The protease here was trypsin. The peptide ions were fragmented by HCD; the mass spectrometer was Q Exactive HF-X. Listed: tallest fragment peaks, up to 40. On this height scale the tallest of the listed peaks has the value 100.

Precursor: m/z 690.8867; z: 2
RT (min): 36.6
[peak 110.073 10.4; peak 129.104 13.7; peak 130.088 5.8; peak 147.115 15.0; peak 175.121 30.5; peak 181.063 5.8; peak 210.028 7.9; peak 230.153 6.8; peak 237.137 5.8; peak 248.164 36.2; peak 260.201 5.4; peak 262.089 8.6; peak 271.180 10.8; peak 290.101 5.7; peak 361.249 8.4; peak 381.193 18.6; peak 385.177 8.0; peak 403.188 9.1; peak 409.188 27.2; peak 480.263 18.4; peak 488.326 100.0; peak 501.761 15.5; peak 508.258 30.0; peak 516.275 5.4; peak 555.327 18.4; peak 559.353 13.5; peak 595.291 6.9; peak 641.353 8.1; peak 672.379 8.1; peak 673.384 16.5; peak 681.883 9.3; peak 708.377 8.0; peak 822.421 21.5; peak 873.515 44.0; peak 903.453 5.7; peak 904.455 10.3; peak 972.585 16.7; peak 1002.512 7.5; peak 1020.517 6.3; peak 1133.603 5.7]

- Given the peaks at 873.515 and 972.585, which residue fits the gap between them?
  The spacing comes out at 99.070. That corresponds to valine (V), residue mass 99.068.

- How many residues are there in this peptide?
  A total of 13 residues.

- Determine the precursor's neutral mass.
  A neutral mass of 1379.759 Da follows from (m/z − 1.00728) × 2.

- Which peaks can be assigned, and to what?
  147.12 is y1+; 248.16 is y2+; 361.25 is y3+; 559.35 is y5+; 873.52 is y8+; 972.59 is y9+; 555.33 is y10++; 641.35 is y12++; 409.19 is b4+; 508.26 is b5+; 595.29 is b6+; 708.38 is b7+; 822.42 is b8+; 1020.52 is b10+; 1133.60 is b11+; 130.09 is y1-NH3+; 230.15 is y2-H2O+; 1002.51 is b10-H2O+; 501.76 is b10-H2O++; 129.10 is a2+; 381.19 is a4+; 480.26 is a5+; 681.88 is p-H2O++; 237.14 is internal-HV; 110.07 is immonium H

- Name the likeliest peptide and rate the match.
  VGDHVSINPTITK
How sure: very strong

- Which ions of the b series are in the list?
  b4, b5, b6, b7, b8, b10 and b11.

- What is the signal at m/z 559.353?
  The peak at m/z 559.353 comes from y5+, that is, the last 5 residues (PTITK), charge 1+.

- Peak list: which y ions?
  y1, y2, y3, y5, y8, y9, y10 and y12.